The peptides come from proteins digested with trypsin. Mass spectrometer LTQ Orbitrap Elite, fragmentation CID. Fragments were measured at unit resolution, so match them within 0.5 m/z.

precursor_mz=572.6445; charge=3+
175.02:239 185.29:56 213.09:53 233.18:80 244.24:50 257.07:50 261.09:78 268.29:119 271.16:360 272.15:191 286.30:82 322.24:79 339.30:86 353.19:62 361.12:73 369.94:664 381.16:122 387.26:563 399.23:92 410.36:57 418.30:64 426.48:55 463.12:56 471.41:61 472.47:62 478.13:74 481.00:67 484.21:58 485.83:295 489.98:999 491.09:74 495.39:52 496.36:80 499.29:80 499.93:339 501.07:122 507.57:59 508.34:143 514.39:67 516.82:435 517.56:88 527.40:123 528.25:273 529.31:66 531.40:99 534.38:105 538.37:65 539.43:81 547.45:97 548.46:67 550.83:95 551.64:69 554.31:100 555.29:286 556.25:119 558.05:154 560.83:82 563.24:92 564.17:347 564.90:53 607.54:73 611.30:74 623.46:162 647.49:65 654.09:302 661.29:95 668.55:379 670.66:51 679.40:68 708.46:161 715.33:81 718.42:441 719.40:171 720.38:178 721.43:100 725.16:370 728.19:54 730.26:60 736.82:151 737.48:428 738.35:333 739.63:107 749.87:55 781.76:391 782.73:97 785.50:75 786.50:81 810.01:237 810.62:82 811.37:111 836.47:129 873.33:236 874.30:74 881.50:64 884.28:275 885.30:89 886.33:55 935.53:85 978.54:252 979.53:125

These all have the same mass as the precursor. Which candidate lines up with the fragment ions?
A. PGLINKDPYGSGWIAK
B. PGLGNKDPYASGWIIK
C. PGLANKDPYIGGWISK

Select A (PGLINKDPYGSGWIAK). For the b and y ions, the match counts are 23 for A, 10 for B and 9 for C.

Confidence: 99%
What each peak is: 489.98 y9 2+, 369.94 b7 2+, 718.42 y7, 781.76 y14 2+, 668.55 y12 2+, 725.16 y13 2+, 499.93 b9 2+, 528.25 b10 2+, 978.54 y9, 810.01 y15 2+, 720.38 b7-H2O, 719.40 y7 isotope, 623.46 b6, 979.53 y9 isotope, 381.16 b4, 268.29 b3, 721.43 b7-H2O isotope, 547.45 y10 2+, 661.29 y6, 499.29 y4-H2O, 785.50 b15 2+, 611.30 y11 2+, 418.30 b8 2+, 881.50 y8, 749.87 b14 2+, 495.39 b5